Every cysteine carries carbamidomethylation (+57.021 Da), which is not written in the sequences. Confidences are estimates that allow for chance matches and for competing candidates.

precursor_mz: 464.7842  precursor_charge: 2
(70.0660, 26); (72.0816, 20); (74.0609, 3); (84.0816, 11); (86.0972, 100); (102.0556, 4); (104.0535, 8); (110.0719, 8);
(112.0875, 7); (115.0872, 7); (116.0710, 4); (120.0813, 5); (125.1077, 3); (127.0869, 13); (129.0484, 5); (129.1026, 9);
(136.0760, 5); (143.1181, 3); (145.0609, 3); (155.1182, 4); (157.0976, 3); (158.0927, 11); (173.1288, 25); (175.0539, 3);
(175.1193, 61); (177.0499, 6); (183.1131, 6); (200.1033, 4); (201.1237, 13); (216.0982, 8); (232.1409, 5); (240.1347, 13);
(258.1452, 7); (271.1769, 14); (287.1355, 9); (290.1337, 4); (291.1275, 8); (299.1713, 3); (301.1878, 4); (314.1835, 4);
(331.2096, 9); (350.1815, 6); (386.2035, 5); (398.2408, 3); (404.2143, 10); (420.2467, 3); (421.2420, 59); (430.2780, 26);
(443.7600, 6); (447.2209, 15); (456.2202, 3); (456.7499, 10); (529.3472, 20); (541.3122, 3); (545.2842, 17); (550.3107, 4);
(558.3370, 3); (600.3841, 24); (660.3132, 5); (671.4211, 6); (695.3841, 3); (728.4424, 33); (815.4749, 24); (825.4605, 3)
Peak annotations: 72.0816 [immonium V] | 86.0972 [immonium L/I] | 112.0875 [immonium R-NH3] | 129.1026 [int(VG-CO)] | 145.0609 [int(SG)] | 157.0976 [int(VG)] | 158.0927 [y1-NH3] | 173.1288 [a2] | 175.1193 [y1] | 183.1131 [b2-H2O] | 200.1033 [int(GAA)] | 201.1237 [b2] | 216.0982 [int(SGA)] | 232.1409 [y2] | 240.1347 [b3-H2O] | 258.1452 [b3] | 287.1355 [int(SGAA)] | 299.1713 [int(GAAV)] | 314.1835 [y3-NH3] | 331.2096 [y3] | 430.2780 [y4] | 529.3472 [y5] | 600.3841 [y6] | 671.4211 [y7] | 728.4424 [y8] | 815.4749 [y9]
Assignment: LSGAAVVVGR 99%
Formula: C40H73N13O12; Error: +4.0 ppm; From protein: Large ribosomal subunit protein bL35 (rpmI, A0A0S4KX79); Protein positions: 43-52; Species: Candidatus Nitrospira; Observed mass: 927.554 Da

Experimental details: Taxonomy: Candidatus Nitrospira inopinata. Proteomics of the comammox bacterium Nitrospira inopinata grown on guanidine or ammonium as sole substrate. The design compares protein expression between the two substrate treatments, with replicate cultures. The protease here was trypsin. MS/MS on Q Exactive HF, fragmentation by HCD.